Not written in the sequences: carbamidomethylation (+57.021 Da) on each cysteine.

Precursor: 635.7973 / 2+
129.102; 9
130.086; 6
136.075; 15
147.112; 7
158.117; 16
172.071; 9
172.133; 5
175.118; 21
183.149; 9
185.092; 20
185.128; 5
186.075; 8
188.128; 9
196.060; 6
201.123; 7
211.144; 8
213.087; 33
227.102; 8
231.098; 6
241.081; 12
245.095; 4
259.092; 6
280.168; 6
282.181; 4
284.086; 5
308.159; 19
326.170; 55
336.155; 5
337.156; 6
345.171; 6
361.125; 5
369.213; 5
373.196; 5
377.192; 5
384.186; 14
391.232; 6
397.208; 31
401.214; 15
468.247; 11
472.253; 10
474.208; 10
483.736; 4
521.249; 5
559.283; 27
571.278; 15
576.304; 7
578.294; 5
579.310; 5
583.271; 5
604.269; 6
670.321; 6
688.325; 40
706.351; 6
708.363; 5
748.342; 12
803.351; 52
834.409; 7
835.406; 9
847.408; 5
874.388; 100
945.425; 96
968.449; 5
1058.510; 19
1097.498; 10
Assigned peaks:
175.118 y1 +R
401.214 y3 +PQ(+0.98)
472.253 y4 +A
559.283 y5 +S
688.325 y6 +E
803.351 y7 +D
874.388 y8 +A
945.425 y9 +A
1058.510 y10 +L
213.087 b2 +DP
326.170 b3 +L
397.208 b4 +A
468.247 b5 +A
583.271 b6 +D
384.186 y3-NH3
670.321 y6-H2O
336.155 y6-NH3++
521.249 y10-NH3++
308.159 b3-H2O
185.092 a2
369.213 a4
183.149 internal-PL-CO
185.128 internal-LA
211.144 internal-PL
227.102 internal-PQ(+0.98)
282.181 internal-PLA
Putative peptide: DPLAADESAPQ(+0.98)R
Conf.: 0.99
Modifications: deamidation on Q11
Molecular formula: C52H83N15O22
Share of listed intensity explained: 69%
Backbone bonds with an ion: 9 of 11
From protein: Protein LTV1 homolog (LTV1, Q96GA3)
Protein positions: 27-38
Taxon: Homo sapiens
Precursor neutral mass: 1269.580 Da
Stretches of unproven order: D1-P2, P10-Q11

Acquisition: Derived from Homo sapiens. Conditions of this sample: run type: fraction series; strain: HEK293; material: cells; dose: 250 µg peptide; fraction: 01. enzyme=trypsin. Note that fragmentation was by HCD.